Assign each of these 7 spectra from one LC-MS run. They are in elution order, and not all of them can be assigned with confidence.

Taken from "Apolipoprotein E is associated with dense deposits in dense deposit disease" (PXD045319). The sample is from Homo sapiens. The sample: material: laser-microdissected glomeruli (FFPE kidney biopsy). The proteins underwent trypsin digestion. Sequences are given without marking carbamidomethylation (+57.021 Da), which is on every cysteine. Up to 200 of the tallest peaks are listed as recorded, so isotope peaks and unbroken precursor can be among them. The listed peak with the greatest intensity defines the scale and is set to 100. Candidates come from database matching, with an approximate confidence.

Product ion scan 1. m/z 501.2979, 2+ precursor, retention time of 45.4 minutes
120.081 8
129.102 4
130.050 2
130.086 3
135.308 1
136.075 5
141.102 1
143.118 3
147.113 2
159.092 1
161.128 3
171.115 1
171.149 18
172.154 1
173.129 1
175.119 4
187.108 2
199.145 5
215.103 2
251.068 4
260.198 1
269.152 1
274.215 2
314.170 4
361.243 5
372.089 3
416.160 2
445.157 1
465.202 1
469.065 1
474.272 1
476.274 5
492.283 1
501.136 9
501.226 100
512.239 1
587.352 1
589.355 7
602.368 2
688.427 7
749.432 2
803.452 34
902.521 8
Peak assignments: no assignments
Shortlist: no peptide assigned

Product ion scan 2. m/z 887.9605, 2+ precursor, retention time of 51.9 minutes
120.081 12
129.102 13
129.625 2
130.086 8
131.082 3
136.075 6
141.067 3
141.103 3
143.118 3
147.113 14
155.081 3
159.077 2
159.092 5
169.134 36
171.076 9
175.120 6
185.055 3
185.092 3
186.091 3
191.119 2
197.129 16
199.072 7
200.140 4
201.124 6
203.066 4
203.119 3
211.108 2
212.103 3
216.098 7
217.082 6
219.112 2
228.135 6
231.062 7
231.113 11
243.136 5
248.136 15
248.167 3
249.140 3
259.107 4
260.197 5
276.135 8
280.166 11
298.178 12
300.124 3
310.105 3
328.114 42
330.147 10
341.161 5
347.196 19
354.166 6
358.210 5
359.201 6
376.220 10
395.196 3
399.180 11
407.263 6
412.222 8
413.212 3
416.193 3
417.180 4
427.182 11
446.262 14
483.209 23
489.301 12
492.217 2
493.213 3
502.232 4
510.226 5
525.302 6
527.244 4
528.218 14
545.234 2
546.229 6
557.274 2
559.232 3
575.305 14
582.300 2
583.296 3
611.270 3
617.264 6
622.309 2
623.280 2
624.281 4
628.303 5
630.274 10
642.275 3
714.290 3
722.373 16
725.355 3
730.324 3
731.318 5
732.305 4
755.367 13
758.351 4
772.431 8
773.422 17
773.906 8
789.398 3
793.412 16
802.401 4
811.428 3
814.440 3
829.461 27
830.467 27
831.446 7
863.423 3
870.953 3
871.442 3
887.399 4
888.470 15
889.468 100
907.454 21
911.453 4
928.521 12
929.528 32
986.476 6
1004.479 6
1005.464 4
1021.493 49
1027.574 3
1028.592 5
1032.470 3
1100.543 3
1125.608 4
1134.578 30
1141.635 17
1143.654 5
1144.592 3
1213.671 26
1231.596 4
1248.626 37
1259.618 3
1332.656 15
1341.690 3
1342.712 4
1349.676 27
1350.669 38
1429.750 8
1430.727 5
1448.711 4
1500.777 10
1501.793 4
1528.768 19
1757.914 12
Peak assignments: y1 147.113; y3 376.220; y4 489.301; y6 772.431; y7 829.461; y8 928.521; y9 1027.574; y10 1141.635; y12 1341.690; b2 276.135; b11 1100.543; y1-H2O 129.102; y1-NH3 130.086; y3-H2O 358.210; b2-NH3 259.107; b3-NH3 330.147; b4-H2O 416.193; b4-NH3 417.180; b5-H2O 545.234; b5-NH3 546.229; b6-NH3 617.264; b7-H2O 730.324; b10-NH3 986.476; a2 248.136; imm. F 120.081; imm. W 159.092; a2 iso1 249.140; y7 iso1 830.467
Shortlist:
  QFASQ[Deamidated]ANVVGPWIQTK, 55%
  Q[Deamidated]FASQANVVGPWIQTK, 20%
  QFASQAN[Deamidated]VVGPWIQTK, 5%
Positional isomers that this scan does not fully resolve.

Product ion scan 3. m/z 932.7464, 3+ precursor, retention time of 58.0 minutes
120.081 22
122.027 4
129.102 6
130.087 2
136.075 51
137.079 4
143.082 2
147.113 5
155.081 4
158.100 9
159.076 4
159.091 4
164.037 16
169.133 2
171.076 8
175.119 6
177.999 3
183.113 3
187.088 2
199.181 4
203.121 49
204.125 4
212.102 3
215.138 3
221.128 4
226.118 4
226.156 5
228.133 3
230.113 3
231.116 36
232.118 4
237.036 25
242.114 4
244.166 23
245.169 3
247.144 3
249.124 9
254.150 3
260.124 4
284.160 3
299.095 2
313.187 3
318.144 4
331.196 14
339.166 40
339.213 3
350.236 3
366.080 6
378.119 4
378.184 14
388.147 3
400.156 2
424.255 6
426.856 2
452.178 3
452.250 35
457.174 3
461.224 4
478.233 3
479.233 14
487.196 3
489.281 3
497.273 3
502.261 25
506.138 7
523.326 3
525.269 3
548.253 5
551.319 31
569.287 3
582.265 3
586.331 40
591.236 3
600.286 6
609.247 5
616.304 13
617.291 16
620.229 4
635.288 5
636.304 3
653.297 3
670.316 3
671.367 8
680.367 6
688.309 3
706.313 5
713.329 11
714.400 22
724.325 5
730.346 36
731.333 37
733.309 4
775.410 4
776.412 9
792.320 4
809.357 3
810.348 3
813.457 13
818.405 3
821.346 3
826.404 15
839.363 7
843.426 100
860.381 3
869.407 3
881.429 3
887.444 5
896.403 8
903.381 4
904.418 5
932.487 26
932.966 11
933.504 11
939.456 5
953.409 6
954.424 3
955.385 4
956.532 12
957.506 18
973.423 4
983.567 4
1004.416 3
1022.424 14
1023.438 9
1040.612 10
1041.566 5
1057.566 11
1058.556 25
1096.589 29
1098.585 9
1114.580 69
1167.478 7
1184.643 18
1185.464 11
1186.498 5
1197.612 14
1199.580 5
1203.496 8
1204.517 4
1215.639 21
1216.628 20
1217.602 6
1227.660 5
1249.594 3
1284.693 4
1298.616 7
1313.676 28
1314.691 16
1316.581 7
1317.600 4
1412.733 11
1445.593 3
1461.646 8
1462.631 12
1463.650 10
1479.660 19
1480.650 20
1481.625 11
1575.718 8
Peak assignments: no assignments
Shortlist: none found

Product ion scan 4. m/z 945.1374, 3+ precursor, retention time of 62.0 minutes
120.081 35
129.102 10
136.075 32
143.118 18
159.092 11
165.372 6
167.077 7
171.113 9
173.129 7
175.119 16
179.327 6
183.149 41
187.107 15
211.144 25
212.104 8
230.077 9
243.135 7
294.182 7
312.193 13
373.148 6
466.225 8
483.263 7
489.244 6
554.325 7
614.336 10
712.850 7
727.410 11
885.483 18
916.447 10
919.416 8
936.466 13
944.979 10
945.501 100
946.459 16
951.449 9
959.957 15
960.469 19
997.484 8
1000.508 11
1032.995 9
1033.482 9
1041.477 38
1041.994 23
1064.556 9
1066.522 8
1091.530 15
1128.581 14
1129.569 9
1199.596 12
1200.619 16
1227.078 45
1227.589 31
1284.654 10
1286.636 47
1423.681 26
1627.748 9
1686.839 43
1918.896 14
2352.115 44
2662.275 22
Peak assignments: y1 175.119; y4 614.336; y5 727.410; y7 885.483; y8 1000.508; y9 1128.581; y10 1199.596; y11 1286.636; y12 1423.681; y16++ 916.447; y17 1918.896; y17++ 959.957; y18++ 1041.477; y21 2352.115; y22++ 1227.078; b2 171.113; y17-NH3++ 951.449; y18-NH3++ 1032.995; a2 143.118; internal PL-CO 183.149; internal PL 211.144; internal PLT-H2O 294.182; internal PLT 312.193; imm. F 120.081; imm. Y 136.075; y22++ iso1 1227.589
Shortlist:
  VAPLTGNVYSGFGFHSAQDSALLYYR, 99%

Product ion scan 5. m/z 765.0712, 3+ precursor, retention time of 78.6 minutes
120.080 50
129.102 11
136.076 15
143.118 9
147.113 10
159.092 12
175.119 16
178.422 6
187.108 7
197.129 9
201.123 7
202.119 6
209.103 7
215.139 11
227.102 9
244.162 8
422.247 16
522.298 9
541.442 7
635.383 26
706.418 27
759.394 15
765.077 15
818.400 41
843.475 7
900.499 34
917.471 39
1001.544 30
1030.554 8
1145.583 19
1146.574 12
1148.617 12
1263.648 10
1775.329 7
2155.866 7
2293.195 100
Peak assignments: no assignments
Shortlist: no peptide assigned

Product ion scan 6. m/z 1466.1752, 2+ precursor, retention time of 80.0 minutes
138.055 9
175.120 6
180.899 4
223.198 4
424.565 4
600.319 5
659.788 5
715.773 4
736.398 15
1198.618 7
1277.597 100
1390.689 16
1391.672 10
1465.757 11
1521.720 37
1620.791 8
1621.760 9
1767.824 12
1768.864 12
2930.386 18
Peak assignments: y1 175.120; y6 736.398; y11 1277.597; y12 1390.689; y13 1521.720; y14 1620.791
Shortlist:
  NEGEGAYEAELFVMIPEEADYVGIER isolated at M+1, 60%

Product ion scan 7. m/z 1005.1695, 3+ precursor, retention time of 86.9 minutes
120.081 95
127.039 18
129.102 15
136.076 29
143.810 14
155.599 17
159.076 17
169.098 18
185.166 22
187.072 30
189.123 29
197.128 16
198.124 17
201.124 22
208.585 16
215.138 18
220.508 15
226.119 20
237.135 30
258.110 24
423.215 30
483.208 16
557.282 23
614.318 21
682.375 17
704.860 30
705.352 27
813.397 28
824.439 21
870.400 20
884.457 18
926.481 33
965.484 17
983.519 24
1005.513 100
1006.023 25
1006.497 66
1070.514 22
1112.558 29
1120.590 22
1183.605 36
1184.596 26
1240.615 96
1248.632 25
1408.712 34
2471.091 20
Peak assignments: y2 189.123; b2 237.135; b3 423.215; b6 813.397; b7 926.481; b8 983.519; b9 1112.558; b10 1183.605; b11 1240.615; b13 1408.712; b13++ 704.860; b8-H2O 965.484; internal GE-CO 159.076; internal PA 169.098; internal GE 187.072; internal LS 201.124; internal AGP 226.119; internal EQ 258.110; imm. F 120.081; imm. Y 136.076
Shortlist:
  VHWVYQLGEAGPAVLSIDEDIGEQFAAV, 90%